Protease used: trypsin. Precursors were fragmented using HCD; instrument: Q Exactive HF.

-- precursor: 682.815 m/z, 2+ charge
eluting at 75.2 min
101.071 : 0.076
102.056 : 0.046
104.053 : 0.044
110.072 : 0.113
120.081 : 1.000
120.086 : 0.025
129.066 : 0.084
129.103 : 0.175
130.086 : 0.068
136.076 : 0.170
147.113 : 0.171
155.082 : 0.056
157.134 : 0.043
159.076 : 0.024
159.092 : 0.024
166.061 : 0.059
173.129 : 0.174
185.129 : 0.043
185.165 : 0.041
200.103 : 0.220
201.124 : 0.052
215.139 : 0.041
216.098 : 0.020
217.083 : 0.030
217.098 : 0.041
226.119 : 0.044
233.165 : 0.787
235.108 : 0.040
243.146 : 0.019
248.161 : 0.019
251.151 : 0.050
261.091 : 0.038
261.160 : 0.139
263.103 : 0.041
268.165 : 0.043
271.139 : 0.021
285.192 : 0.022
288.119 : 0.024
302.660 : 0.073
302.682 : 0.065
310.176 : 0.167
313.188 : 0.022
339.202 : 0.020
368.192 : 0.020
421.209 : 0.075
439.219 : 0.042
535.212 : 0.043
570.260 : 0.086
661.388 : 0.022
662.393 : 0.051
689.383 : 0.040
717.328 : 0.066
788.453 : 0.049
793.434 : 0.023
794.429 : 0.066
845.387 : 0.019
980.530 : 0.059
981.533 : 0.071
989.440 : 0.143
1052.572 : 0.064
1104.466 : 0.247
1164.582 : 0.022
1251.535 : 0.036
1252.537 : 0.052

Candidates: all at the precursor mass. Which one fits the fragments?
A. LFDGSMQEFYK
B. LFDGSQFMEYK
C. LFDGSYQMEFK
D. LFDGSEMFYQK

B

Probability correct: 0.99
Peak annotations: y1 = 147.11, y2 = 310.18, y3 = 439.22, y4 = 570.26, y5 = 717.33, y6 = 845.39, y8 = 989.44, y9 = 1104.47, y10 = 1251.54, b2 = 261.16, y1-H2O = 129.10, y1-NH3 = 130.09, y3-H2O = 421.21, b2-H2O = 243.15, a2 = 233.17, int. SQ = 216.10, int. FD-CO = 235.11, int. ME = 261.09, int. FD = 263.10, immonium Q = 101.07, immonium E = 102.06, immonium M = 104.05, immonium F = 120.08, immonium Y = 136.08, y10 isotope = 1252.54